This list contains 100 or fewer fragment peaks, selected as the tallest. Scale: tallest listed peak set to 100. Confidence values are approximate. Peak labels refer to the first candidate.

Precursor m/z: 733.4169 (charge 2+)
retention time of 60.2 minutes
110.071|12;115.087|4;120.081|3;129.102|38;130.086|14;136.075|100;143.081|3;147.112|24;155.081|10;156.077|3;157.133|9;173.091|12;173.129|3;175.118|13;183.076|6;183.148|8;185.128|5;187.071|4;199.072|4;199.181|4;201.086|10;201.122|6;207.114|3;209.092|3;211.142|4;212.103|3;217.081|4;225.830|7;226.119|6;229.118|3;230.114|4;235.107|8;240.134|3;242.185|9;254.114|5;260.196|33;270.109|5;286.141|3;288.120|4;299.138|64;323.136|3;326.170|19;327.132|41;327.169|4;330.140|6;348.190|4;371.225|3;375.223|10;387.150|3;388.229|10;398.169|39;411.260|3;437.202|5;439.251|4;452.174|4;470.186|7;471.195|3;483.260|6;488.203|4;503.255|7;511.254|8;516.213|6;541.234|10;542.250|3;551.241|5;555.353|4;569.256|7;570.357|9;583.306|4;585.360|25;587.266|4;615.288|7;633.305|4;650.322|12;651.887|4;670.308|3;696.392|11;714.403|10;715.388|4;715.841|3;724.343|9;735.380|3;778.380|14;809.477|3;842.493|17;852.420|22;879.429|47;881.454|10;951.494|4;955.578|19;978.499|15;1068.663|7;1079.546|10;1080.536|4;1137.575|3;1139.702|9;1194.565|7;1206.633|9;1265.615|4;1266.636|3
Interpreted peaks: y1+ at 147.112; y2+ at 260.196; y3+ at 375.223; y5+ at 585.360; y6+ at 714.403; y7+ at 842.493; y8+ at 955.578; y9+ at 1068.663; y10+ at 1139.702; y10++ at 570.357; y11++ at 651.887; b2+ at 327.132; b3+ at 398.169; b4+ at 511.254; b10+ at 1206.633; y1-H2O+ at 129.102; y1-NH3+ at 130.086; y2-H2O+ at 242.185; y6-H2O+ at 696.392; a2+ at 299.138; a4+ at 483.260; int. AI-CO at 157.133; int. PI-CO at 183.148; int. AI at 185.128; int. ID-CO at 201.122; int. YA-CO at 207.114; int. PI at 211.142; int. ID at 229.118; int. YA at 235.107; int. PID at 326.170; int. YAI at 348.190; int. IKE at 371.225; int. PIDL at 439.251; Imm-Y at 136.075
Peptide: YYAIIKEPIDLK - 99%
Mods: none
Chemical formula: C71H112N14O19
Theoretical neutral mass: 1464.8228 Da
Precursor mass error: -2.4 ppm
Intensity explained: 58%
Specificity: one end was not made by the enzyme
Order taken from the database: P8-I9

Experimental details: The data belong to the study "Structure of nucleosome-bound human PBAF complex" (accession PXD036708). Sample species: Homo sapiens. The sample: strain: Expi293F; material: purified recombinant PBAF complex bound to acetylated nucleosome; treatment: DSS cross-linking with ADP-BeF3. The proteins were cleaved with trypsin. Instrument: Q Exactive; fragmentation: HCD.